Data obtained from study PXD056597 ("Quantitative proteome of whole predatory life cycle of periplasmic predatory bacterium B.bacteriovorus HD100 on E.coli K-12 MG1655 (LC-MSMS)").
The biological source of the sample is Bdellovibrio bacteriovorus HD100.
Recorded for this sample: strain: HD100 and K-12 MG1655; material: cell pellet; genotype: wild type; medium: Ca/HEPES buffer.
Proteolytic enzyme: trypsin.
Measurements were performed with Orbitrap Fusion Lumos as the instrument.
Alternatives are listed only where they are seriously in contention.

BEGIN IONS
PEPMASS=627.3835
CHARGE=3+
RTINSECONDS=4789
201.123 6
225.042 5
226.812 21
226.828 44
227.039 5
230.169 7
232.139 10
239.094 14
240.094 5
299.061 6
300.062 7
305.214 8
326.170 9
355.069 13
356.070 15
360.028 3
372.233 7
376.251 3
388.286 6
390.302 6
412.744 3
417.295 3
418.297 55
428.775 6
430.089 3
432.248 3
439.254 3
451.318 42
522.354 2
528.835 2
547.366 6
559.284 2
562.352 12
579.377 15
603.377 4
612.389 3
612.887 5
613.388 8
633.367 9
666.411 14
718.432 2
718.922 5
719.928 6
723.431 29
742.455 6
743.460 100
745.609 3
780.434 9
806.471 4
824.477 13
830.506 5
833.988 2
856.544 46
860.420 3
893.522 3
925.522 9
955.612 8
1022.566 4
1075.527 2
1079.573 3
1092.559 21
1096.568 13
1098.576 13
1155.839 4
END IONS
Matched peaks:
y1 +K(tmtpro): 451.318
y2 +Q: 579.377
y3 +S: 666.411
y4 +G: 723.431
y5 +T: 824.477
y5^2: 412.744
y6 +T: 925.522
b1 +(tmtpro)-I: 418.297
b4 +PLD: 743.460
b5 +I: 856.544
b6 +V: 955.612
y2-NH3: 562.352
y5-H2O: 806.471
a1: 390.302
VT internal: 201.123
PLD internal: 326.170
PLDI internal: 439.254
intact tag: 305.214
Rank 1: (tmtpro)-IPLDIVTTGSQK(tmtpro)
How sure: 99%
Modified residues: a TMTpro tag on the N-terminus and a TMTpro tag on K12 | Chemical formula: C72[13C]14H148N16[15N]4O25 | Calculated mass: 1879.1276 Da | Share of listed intensity explained: 54% | Bond coverage: 9 of 11 | Taxon: Bdellovibrio bacteriovorus | Observed mass: 1879.129 Da | Order taken from the database: P2-D4
Likely interfering peptide: (tmtpro)-AWAFLEGR, 2+, precursor 627.35. Ions: y2 232.139, b3 633.367, b4 780.434, b5 893.522, b6 1022.566